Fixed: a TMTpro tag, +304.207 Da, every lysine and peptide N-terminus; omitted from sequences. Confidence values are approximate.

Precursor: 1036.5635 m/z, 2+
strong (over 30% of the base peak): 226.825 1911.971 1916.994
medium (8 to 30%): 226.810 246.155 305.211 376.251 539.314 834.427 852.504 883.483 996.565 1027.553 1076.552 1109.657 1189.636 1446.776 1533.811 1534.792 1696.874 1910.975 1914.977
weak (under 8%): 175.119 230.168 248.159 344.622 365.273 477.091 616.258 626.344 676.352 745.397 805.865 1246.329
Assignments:
y1 +R: 175.119
y2 +A: 246.155
y8: 834.427
y10 +IE: 1076.552
y11 +L: 1189.636
y14 +GTV: 1446.776
y15 +S: 1533.811
y16 +Y: 1696.874
b1 +A: 376.251
b2 +Y: 539.314
b3 +S: 626.344
b6 +GTV: 883.483
b7 +L: 996.565
b8 +I: 1109.657
parent-18(2+): 1027.553
tag ion: 305.211
Candidate sequences:
- AYSGTVLIEGTTLSEAR 99%
Modified residues: only the fixed ones | Elemental formula: C84[13C]7H151N21[15N]2O31 | Calculated mass: 2071.1122 Da | Share of listed intensity explained: 41% | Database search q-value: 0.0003 | Protein match: Putative membrane protein (Bd0152, Q6MRD6) | Location: 230-246 | Species: Bdellovibrio bacteriovorus | Measured neutral mass: 2071.112 Da | Stretches of unproven order: G4-V6, G10-E15

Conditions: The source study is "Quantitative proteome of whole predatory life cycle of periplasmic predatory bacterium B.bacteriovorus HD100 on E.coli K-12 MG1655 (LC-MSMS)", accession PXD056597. The sample under study is from Bdellovibrio bacteriovorus HD100. Recorded for this sample: strain: HD100 and K-12 MG1655; material: cell pellet; genotype: wild type; medium: Ca/HEPES buffer. Protease used: trypsin. Instrument | Orbitrap Fusion Lumos.